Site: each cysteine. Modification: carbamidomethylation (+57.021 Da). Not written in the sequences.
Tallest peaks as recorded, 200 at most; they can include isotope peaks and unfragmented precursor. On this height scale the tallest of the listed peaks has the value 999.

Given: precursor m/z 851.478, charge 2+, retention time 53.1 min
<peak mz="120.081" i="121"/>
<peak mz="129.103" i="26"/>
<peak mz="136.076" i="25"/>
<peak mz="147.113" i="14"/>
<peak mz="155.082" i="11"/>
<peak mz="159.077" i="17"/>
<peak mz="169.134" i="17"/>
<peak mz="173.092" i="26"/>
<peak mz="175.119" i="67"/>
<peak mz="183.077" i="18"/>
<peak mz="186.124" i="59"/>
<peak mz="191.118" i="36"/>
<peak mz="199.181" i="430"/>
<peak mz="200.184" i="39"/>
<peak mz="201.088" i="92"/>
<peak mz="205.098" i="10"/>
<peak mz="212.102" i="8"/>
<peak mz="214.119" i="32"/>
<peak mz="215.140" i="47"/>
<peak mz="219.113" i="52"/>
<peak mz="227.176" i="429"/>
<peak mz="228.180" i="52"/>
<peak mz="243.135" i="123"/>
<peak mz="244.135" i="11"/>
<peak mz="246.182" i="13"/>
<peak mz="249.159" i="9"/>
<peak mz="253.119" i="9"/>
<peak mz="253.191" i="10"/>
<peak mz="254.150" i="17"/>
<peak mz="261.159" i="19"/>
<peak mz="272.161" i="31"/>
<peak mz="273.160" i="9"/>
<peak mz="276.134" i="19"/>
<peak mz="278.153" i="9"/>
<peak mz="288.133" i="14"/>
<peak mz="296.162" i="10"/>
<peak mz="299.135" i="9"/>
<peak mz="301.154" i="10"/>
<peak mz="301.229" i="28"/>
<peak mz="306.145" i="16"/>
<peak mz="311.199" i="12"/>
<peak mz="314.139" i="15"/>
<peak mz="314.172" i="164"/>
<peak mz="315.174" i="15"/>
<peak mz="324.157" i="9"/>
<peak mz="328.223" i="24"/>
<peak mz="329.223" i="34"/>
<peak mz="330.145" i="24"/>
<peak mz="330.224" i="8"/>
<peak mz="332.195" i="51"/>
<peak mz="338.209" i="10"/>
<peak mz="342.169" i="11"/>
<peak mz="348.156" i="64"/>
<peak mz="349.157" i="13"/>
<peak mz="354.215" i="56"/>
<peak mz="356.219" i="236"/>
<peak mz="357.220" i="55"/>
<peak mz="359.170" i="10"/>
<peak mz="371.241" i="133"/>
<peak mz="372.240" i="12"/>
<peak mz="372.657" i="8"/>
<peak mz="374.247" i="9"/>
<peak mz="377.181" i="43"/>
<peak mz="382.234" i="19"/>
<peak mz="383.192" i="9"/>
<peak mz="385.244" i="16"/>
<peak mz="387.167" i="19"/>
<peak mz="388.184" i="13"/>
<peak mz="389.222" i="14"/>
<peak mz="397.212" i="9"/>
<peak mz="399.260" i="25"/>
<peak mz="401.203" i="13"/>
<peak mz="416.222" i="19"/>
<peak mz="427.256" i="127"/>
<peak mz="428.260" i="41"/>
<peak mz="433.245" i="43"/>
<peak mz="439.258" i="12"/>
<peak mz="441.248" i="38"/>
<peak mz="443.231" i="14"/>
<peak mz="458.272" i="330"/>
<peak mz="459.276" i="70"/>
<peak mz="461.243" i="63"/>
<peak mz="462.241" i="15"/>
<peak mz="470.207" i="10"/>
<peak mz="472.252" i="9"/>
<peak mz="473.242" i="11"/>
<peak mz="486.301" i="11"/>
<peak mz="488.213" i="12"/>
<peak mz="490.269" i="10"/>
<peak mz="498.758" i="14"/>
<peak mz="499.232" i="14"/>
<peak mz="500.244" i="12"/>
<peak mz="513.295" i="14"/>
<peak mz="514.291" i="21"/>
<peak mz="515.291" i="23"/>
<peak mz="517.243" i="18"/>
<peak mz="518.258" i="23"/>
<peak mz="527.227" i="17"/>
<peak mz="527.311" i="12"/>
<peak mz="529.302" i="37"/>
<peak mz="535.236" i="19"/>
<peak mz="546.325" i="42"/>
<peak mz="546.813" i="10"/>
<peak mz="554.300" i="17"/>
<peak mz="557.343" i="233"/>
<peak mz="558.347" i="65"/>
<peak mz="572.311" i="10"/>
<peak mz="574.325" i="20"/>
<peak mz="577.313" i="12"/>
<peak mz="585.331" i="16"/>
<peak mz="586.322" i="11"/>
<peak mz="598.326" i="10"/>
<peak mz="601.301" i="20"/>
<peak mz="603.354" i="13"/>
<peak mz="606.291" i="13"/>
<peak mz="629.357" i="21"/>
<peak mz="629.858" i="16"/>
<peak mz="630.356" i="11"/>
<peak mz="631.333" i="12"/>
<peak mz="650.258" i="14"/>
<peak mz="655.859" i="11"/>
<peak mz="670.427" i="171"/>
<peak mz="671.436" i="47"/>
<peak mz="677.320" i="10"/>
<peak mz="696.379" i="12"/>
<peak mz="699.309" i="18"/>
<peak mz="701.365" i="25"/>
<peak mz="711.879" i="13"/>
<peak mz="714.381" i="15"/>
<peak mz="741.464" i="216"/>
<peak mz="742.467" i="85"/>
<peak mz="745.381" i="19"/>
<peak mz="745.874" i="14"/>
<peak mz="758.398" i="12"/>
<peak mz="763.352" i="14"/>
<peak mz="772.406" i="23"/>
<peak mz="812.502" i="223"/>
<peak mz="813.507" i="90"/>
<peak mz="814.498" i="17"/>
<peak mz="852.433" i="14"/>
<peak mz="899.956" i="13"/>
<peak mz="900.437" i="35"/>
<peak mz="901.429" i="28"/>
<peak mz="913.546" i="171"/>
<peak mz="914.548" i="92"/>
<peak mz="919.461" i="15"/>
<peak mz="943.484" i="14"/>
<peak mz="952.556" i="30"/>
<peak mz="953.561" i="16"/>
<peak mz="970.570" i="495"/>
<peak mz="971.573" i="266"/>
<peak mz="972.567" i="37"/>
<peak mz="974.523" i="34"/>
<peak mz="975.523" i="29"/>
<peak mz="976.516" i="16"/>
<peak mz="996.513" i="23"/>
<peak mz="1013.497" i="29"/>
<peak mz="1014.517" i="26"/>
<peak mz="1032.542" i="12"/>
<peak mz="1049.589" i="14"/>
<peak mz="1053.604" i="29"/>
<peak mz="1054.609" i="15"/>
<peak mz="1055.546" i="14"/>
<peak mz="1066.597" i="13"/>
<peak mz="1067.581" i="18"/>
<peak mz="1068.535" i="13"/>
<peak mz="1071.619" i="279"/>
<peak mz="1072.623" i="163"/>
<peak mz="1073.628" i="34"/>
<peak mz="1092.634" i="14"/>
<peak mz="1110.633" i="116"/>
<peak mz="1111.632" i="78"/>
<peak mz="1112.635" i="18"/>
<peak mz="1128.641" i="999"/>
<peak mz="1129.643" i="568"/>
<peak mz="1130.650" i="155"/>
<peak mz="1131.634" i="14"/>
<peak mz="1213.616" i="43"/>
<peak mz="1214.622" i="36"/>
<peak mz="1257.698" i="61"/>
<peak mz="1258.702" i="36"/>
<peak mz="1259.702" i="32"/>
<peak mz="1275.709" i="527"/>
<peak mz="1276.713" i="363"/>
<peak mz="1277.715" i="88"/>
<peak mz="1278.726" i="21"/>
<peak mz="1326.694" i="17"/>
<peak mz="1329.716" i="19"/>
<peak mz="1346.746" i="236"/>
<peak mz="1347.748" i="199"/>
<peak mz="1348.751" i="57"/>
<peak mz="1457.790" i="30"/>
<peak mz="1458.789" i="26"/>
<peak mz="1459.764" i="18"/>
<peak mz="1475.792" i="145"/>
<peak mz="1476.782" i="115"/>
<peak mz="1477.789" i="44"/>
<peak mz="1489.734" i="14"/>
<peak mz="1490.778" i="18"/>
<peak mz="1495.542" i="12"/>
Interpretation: LLEAFGTGTAAIVSPVR, probability 99%
Modifications: none | Molecular formula: C77H128N20O23 | Calculated mass: 1700.9461 Da | Intensity explained: 83% | Precursor neutral mass: 1700.941 Da | Order taken from the database: P15-V16
Interpreted peaks: y1 = 175.119, y3 = 371.241, y4 = 458.272, y5 = 557.343, y6 = 670.427, y7 = 741.464, y8 = 812.502, y9 = 913.546, y10 = 970.570, y11 = 1071.619, y12 = 1128.641, y13 = 1275.709, y14 = 1346.746, y15 = 1475.792, b2 = 227.176, b3 = 356.219, b4 = 427.256, b5 = 574.325, b11 = 1032.542, y3-NH3 = 354.215, y4-NH3 = 441.248, y10-H2O = 952.556, y11-H2O = 1053.604, y11-H2O^2 = 527.311, y12-H2O = 1110.633, y13-H2O = 1257.698, y13-H2O^2 = 629.357, y14-NH3 = 1329.716, y15-H2O = 1457.790, b3-H2O = 338.209, b7-H2O = 714.381, b10-H2O = 943.484, a2 = 199.181, a3 = 328.223, a4 = 399.260, internal TA-H2O = 155.082, internal GT = 159.077, internal TA = 173.092, internal EA-H2O = 183.077, internal AF-CO = 191.118, internal EA = 201.088, internal FG = 205.098, internal LE-CO = 215.140, internal AF = 219.113, internal LE = 243.135, internal AFG = 276.134, internal FGT-H2O = 288.133, internal LEA-H2O = 296.162, internal GTAA = 301.154, internal FGT = 306.145, internal LEA = 314.172, internal EAF-H2O = 330.145, internal EAF = 348.156, internal AFGT = 377.181, internal LEAF = 461.243, imm F = 120.081, a2 13C = 200.184, b2 13C = 228.180, internal LEA 13C = 315.174, internal EAF 13C = 349.157, b3 13C = 357.220, b4 13C = 428.260, y4 13C = 459.276, y5 13C = 558.347, y13-H2O^2 13C = 629.858, y13-H2O^2 13C2 = 630.356, y6 13C = 671.436, y7 13C = 742.467, y8 13C = 813.507, y9 13C = 914.548, y10-H2O 13C = 953.561, y10 13C = 971.573, y11-H2O 13C = 1054.609, y11 13C = 1072.623, y11 13C2 = 1073.628, y12-H2O 13C = 1111.632, y12-H2O 13C2 = 1112.635, y12 13C = 1129.643, y12 13C2 = 1130.650, y13-H2O 13C = 1258.702, y13-H2O 13C2 = 1259.702, y13 13C = 1276.713, y13 13C2 = 1277.715, y13 13C3 = 1278.726, y14 13C = 1347.748, y14 13C2 = 1348.751, y15-H2O 13C = 1458.789, y15 13C = 1476.782, y15 13C2 = 1477.789

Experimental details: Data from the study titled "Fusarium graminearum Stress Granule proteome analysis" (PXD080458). Sample source (organism): Fusarium graminearum. Sample conditions: extract: stress granule-enriched fraction. Enzyme: trypsin. MS used: Q Exactive.